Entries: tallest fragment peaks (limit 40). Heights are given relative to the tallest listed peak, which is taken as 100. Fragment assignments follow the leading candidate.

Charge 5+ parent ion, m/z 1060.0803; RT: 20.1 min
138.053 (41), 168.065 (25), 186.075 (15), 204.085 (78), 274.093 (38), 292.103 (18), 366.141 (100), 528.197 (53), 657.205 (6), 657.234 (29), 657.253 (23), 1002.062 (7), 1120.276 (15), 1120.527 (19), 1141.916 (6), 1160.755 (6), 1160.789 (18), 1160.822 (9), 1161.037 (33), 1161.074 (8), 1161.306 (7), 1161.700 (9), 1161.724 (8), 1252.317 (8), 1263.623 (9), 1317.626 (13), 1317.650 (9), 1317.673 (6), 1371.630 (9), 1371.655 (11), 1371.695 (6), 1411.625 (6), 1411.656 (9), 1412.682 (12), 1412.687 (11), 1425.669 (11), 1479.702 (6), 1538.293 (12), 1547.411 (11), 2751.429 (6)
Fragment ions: nothing assigned
Best candidate: not identified

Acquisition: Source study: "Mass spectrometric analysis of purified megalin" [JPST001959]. Taxon: Rattus rattus. Megalin was purified from rat tissue and analysed by mass spectrometry to identify co-purified proteins that may be endogenous ligands. The study consists of a single run of the purified megalin preparation. Experimental condition: extract: purified megalin with co-purified proteins. Digestion of the proteins employed trypsin. Run on TripleTOF 5600.